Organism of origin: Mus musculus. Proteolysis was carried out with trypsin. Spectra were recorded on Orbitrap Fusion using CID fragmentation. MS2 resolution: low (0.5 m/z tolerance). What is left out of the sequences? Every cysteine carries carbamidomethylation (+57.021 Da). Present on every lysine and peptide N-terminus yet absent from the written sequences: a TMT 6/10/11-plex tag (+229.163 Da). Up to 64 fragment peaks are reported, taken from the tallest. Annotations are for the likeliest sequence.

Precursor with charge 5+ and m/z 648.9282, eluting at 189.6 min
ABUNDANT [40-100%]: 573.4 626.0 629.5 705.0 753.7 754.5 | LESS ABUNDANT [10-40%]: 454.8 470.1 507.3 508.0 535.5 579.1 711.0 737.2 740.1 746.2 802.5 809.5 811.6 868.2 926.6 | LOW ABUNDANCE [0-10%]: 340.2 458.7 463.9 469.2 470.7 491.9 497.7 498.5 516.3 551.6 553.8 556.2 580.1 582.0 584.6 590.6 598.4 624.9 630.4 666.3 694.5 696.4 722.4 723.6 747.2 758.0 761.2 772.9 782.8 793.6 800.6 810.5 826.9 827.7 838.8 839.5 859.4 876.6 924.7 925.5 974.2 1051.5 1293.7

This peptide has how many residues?
It contains 28 residues.

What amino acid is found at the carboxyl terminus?
Residue: proline (P).

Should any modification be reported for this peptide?
Yes. Modification entry: phosphorylation on S27.

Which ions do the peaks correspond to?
[(340.2, "y3"), (469.2, "y4"), (753.7, "y13^2+"), (516.3, "b3"), (926.6, "b7"), (463.9, "b7^2+"), (507.3, "b8^2+"), (746.2, "b13^2+"), (811.6, "b14^2+"), (868.2, "b15^2+"), (705.0, "y13-H3PO4^2+"), (826.9, "y15-H3PO4^2+"), (809.5, "b6-H2O"), (802.5, "b14-H2O^2+")]

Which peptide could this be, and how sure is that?
GTQLPTVSPSPPVMIPTVPHTEYIEGS(ph)P
Confidence: probable, 90%